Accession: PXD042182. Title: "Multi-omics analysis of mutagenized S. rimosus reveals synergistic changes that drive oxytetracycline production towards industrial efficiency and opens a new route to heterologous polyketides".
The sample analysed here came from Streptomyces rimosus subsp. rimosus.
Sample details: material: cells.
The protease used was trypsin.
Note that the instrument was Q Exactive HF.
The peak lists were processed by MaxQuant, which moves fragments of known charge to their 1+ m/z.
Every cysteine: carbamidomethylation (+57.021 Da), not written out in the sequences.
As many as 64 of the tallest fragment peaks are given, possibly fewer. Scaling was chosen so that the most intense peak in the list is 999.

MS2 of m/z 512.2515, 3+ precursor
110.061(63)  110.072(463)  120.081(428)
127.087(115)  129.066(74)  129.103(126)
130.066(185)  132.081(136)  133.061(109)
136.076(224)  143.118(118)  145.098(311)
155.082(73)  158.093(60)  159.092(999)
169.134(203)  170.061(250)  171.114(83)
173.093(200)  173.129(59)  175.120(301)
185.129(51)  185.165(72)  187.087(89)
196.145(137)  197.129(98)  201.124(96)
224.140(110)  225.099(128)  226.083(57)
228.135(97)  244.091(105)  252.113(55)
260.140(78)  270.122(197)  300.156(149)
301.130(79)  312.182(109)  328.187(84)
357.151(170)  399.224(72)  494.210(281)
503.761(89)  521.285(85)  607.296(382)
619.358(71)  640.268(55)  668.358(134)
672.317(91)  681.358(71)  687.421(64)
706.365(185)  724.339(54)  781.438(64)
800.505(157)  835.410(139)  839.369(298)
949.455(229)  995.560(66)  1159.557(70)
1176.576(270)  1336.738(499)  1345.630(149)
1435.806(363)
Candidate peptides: {"ATWGGLNEVLHSHN": "99%"}
Mods: none
Elemental formula: C67H99N21O21
Theoretical neutral mass: 1533.7324 Da
Matched intensity: 45%
Cleavages seen: 10 of 13
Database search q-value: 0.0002
Species: Streptomyces rimosus
Observed mass: 1533.733 Da
Order not shown by the fragments: A1-T2, G4-L6
Fragment annotation:
110.061(63) [?]  110.072(463) [H immonium]  120.081(428) [?]
127.087(115) [?]  129.066(74) [?]  129.103(126) [?]
130.066(185) [?]  132.081(136) [?]  133.061(109) [y1]
136.076(224) [?]  143.118(118) [GL-CO internal]  145.098(311) [a2]
155.082(73) [b2-H2O]  158.093(60) [?]  159.092(999) [W immonium]
169.134(203) [?]  170.061(250) [?]  171.114(83) [GL internal]
173.093(200) [b2]  173.129(59) [?]  175.120(301) [?]
185.129(51) [?]  185.165(72) [?]  187.087(89) [?]
196.145(137) [?]  197.129(98) [?]  201.124(96) [?]
224.140(110) [?]  225.099(128) [HS internal]  226.083(57) [?]
228.135(97) [LN internal]  244.091(105) [?]  252.113(55) [?]
260.140(78) [?]  270.122(197) [y2]  300.156(149) [?]
301.130(79) [WGG internal]  312.182(109) [?]  328.187(84) [?]
357.151(170) [y3]  399.224(72) [?]  494.210(281) [y4]
503.761(89) [?]  521.285(85) [?]  607.296(382) [y5]
619.358(71) [?]  640.268(55) [?]  668.358(134) [?]
672.317(91) [?]  681.358(71) [?]  687.421(64) [?]
706.365(185) [y6]  724.339(54) [?]  781.438(64) [?]
800.505(157) [?]  835.410(139) [y7]  839.369(298) [?]
949.455(229) [y8]  995.560(66) [?]  1159.557(70) [y11-NH3]
1176.576(270) [y11]  1336.738(499) [?]  1345.630(149) [y12-NH3]
1435.806(363) [?]